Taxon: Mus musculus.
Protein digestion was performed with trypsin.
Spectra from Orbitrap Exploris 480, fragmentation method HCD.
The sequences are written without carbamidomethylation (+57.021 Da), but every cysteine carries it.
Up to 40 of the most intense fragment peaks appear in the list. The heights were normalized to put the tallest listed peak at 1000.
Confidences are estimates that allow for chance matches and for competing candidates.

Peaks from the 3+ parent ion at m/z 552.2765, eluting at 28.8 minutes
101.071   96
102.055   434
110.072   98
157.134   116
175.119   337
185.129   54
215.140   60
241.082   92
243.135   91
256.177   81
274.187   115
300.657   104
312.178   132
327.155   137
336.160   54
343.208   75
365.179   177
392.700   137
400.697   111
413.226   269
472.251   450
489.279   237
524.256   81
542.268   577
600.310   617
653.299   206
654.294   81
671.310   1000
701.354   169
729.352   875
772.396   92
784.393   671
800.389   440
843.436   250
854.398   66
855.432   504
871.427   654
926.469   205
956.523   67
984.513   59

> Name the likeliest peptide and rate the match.
RVSEQEAALEETHR
Certainty: near certain

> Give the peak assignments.
671.310: y5, 729.352: b6, 784.393: y6, 871.427: b8, 600.310: b5, 542.268: y4, 855.432: y7, 472.251: b4, 800.389: b7, 102.055: imm. E, 175.119: y1, 413.226: y3, 843.436: a8, 653.299: y5-H2O, 926.469: y8, 365.179: b6 2+, 701.354: a6, 392.700: y6 2+, 327.155: y5-H2O 2+, 312.178: y2, 157.134: internal AL-CO, 400.697: b7 2+, 300.657: b5 2+, 110.072: imm. H, 101.071: imm. Q, 772.396: a7, 243.135: internal LE, 524.256: y4-H2O, 256.177: b2, 343.208: b3, 854.398: b8-NH3, 215.140: internal LE-CO, 984.513: b9, 336.160: y5 2+, 185.129: internal AL

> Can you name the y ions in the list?
y1, y2, y3, y4, y5, y6, y7 and y8.